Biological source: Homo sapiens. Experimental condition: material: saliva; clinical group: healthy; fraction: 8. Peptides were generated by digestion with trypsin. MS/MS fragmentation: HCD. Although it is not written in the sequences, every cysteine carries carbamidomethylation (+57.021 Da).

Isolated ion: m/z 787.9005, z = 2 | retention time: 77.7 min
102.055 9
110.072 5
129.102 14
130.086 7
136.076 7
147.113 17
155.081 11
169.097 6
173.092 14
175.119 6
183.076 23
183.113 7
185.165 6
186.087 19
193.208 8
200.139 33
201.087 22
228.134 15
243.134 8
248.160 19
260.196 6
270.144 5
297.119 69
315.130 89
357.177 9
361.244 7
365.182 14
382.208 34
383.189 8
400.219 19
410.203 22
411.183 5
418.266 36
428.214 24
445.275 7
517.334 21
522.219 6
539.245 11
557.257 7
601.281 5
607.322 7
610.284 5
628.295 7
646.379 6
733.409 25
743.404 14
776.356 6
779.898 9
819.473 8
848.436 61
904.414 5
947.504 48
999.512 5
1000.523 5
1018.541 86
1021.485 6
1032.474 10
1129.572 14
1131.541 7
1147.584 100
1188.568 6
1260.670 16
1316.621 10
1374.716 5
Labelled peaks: [(147.113, "y1"), (248.160, "y2"), (361.244, "y3"), (418.266, "y4"), (517.334, "y5"), (646.379, "y6"), (733.409, "y7"), (848.436, "y8"), (947.504, "y9"), (1018.541, "y10"), (1147.584, "y11"), (1260.670, "y12"), (1374.716, "y13"), (201.087, "b2"), (315.130, "b3"), (428.214, "b4"), (557.257, "b5"), (628.295, "b6"), (129.102, "y1-H2O"), (130.086, "y1-NH3"), (1000.523, "y10-H2O"), (1129.572, "y11-H2O"), (183.076, "b2-H2O"), (297.119, "b3-H2O"), (410.203, "b4-H2O"), (411.183, "b4-NH3"), (539.245, "b5-H2O"), (610.284, "b6-H2O"), (102.055, "a1"), (173.092, "a2"), (400.219, "a4"), (186.087, "AN internal"), (200.139, "NI-CO internal"), (228.134, "NI internal"), (243.134, "IQ[+0.9840] internal"), (357.177, "NIQ[+0.9840] internal")]
Possible peptides:
- EANIQ[+0.9840]AVDSEVGLTK, confident
Elemental formula: C66H111N17O27
Calculated monoisotopic mass: 1573.7835 Da
Precursor error: +1.9 ppm
Protein: STE20-like serine/threonine-protein kinase (SLK, Q9H2G2)
Position in protein: 510-524
Species: Homo sapiens
Measured neutral mass: 1573.786 Da
Stretches of unproven order: E1-A2